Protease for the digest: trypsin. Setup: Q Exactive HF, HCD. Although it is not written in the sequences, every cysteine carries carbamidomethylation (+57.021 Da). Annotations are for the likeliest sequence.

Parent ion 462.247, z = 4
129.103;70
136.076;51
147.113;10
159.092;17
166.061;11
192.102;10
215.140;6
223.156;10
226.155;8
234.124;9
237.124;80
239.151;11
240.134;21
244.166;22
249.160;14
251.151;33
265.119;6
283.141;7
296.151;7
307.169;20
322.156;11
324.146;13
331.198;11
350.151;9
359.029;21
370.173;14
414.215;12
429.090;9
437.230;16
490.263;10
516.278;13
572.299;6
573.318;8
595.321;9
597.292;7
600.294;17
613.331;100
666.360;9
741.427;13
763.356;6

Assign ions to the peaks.
147.113 y1 +K, 244.166 y2 +P, 331.198 y3 +S, 516.278 y5 +GQ, 613.331 y6 +P, 307.169 y6++, 741.427 y7 +K, 573.318 y10++ +YLQ, 666.360 y11++ +W, 490.263 y12+++ +H, 265.119 b2 +TY, 129.103 y1-H2O, 226.155 y2-H2O, 595.321 y6-H2O, 237.124 a2, 223.156 LH-CO internal, 251.151 LH internal, 283.141 PGQ internal, 296.151 HW-CO internal, 322.156 WY-CO internal, 324.146 HW internal, 350.151 WY internal, 370.173 PGQS internal, 414.215 YLH internal, 437.230 LHW internal, 600.294 YLHW internal, 136.076 Imm-Y, 159.092 Imm-W

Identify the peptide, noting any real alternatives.
TYLHWYLQKPGQSPK
Probability correct: 0.99
Runners-up: n/a

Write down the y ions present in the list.
y1, y2, y3, y5, y6, y7, y10, y11 and y12.

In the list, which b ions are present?
b2.

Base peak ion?
m/z 613.331 is identified as y6, representing the last 6 residues (PGQSPK), charge 1+.